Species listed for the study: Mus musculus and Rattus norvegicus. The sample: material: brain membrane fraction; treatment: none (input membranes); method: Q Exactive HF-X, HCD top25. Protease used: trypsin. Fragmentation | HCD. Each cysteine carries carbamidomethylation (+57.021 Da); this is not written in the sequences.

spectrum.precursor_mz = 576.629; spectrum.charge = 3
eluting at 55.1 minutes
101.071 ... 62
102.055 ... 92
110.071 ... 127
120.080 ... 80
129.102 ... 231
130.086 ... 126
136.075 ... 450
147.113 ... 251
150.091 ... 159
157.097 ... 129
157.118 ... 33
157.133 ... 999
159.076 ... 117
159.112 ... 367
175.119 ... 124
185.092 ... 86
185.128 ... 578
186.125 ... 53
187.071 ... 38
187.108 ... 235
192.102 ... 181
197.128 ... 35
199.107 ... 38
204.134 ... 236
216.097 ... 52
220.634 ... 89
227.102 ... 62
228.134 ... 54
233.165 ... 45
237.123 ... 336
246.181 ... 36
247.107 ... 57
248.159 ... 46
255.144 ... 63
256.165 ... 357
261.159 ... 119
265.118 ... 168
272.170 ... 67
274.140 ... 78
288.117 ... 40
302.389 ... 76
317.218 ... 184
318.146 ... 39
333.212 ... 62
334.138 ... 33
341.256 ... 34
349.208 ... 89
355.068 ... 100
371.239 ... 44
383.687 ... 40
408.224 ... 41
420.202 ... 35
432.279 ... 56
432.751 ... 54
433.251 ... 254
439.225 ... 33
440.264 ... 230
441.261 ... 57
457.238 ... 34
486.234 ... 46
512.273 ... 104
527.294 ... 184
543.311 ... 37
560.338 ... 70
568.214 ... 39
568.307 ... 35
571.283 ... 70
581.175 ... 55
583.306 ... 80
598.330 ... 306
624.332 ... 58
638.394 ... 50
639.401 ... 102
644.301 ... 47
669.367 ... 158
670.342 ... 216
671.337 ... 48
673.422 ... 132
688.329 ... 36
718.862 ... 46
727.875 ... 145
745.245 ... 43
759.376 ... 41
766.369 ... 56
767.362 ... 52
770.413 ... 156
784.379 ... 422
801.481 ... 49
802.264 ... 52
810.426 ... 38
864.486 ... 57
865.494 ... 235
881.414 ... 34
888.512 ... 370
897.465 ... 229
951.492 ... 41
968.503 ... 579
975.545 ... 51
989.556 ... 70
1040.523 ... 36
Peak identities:
* 175.119 = y1
* 272.170 = y2
* 440.264 = y4
* 220.634 = y4++
* 527.294 = y5
* 598.330 = y6
* 669.367 = y7
* 770.413 = y8
* 727.875 = y15++
* 187.108 = b2
* 274.140 = b3
* 688.329 = b7
* 255.144 = y2-NH3
* 951.492 = y10-H2O
* 718.862 = y15-H2O++
* 159.112 = a2
* 318.146 = int. PGY
* 486.234 = int. PPGYA
* 101.071 = imm. Q
* 136.075 = imm. Y
* 441.261 = y4 isotope
Sequences that fit: {"SVSPPGYAAQTAASPAPR": 0.99}
Modifications: none; Molecular formula: C75H118N22O25; Theoretical neutral mass: 1726.8638 Da; Matched intensity: 24%; Bond coverage: 10 of 17; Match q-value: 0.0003; Measured neutral mass: 1726.865 Da; Stretches of unproven order: S1-V2, P4-Y7, A8-Q10, P15-A16